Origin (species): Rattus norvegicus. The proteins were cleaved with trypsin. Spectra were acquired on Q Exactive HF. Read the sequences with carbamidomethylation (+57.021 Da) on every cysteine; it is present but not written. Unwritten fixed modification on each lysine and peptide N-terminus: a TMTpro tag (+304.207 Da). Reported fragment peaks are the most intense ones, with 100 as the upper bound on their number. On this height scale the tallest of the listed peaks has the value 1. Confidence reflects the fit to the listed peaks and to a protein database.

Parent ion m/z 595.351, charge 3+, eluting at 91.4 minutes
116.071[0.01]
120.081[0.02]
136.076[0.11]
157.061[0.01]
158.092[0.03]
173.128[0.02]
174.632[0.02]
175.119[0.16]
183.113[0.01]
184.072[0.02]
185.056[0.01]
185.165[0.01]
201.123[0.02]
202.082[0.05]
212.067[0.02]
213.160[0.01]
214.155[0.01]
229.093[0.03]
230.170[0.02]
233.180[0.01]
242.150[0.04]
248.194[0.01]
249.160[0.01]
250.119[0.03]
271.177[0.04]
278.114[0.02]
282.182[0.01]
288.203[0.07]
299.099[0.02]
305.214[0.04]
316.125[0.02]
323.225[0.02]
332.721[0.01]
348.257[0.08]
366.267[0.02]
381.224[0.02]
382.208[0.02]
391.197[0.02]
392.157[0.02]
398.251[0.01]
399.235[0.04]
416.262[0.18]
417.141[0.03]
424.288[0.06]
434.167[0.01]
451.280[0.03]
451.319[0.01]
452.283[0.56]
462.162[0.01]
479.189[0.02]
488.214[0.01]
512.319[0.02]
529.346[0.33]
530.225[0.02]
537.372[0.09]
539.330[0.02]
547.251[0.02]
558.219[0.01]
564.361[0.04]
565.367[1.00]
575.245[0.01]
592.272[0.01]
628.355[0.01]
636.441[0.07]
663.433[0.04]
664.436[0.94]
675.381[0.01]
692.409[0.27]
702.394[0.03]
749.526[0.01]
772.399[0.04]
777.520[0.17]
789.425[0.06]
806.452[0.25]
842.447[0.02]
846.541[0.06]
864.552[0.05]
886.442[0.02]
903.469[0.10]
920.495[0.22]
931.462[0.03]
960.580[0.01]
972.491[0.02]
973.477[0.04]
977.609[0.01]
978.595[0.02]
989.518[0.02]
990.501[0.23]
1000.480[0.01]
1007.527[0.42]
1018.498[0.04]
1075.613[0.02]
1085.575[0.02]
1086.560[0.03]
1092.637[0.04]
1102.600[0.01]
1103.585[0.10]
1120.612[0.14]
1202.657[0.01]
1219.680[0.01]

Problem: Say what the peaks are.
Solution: 175.12 y1 +R, 288.20 y2 +I, 416.26 y3 +Q, 529.35 y4 +L, 692.41 y5 +Y, 806.45 y6 +N, 920.50 y7 +N, 1007.53 y8 +S, 1120.61 y9 +L, 1219.68 y10 +V, 452.28 b1 +F, 565.37 b2 +I, 664.44 b3 +V, 777.52 b4 +L, 864.55 b5 +S, 978.60 b6 +N, 1092.64 b7 +N, 158.09 y1-NH3, 271.18 y2-NH3, 398.25 y3-H2O, 399.24 y3-NH3, 512.32 y4-NH3, 675.38 y5-NH3, 789.43 y6-NH3, 903.47 y7-NH3, 989.52 y8-H2O, 990.50 y8-NH3, 1102.60 y9-H2O, 1103.59 y9-NH3, 1202.66 y10-NH3, 846.54 b5-H2O, 960.58 b6-H2O, 1075.61 b7-NH3, 424.29 a1, 537.37 a2, 636.44 a3, 749.53 a4, 173.13 int. LS-CO, 183.11 int. LS-H2O, 184.07 int. SN-H2O, 185.17 int. IV-CO, 201.12 int. LS, 202.08 int. SN, 213.16 int. IV, 214.16 int. LQ-CO, 229.09 int. NN, 242.15 int. LQ, 250.12 int. NY-CO, 278.11 int. NY, 316.13 int. SNN, 391.20 int. NYL, 392.16 int. NNY, 479.19 int. SNNY, 120.08 Imm-F, 136.08 Imm-Y, 305.21 cleaved tag

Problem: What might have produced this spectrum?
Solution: FIVLSNNYLQIR - 0.99

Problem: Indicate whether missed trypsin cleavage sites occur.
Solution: It has none.

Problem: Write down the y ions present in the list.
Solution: y1, y2, y3, y4, y5, y6, y7, y8, y9 and y10.

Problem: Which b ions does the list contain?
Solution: b1, b2, b3, b4, b5, b6 and b7.

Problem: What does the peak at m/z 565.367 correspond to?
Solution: That's b2 at m/z 565.367, in other words the first 2 residues (FI), charge 1+.